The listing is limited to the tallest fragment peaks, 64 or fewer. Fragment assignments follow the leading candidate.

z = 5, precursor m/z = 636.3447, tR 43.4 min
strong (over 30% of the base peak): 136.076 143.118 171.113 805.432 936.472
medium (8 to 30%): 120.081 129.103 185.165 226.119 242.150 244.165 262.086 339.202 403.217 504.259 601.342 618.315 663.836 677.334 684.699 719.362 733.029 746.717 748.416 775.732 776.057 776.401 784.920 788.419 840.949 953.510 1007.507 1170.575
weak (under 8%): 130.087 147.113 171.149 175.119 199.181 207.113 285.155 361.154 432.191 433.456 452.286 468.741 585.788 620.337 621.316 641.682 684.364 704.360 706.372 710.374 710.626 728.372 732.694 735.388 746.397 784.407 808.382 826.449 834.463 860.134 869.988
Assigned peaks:
147.113: y1
601.342: y5
748.416: y6
805.432: y7
403.217: y7++
936.472: y8
468.741: y8++
1007.507: y9
504.259: y9++
1170.575: y10
585.788: y10++
663.836: y12++
784.407: y14++
840.949: y15++
953.510: y17++
129.103: y1-H2O
130.087: y1-NH3
339.202: b3-H2O
285.155: int QGV
452.286: int PQLL
120.081: imm. F
136.076: imm. Y
Peptide matches:
* (ac)-VKSFEELRLKPQLLQGVYAMGFNRPSK 0.90
Elemental formula: C145H233N39O39S
Mass error: -9.3 ppm
Order not shown by the fragments: V1-K10, P11-Q12, L14-Q15, G16-V17, N23-S26

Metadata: The sample under study is from Homo sapiens. These are HCD spectra.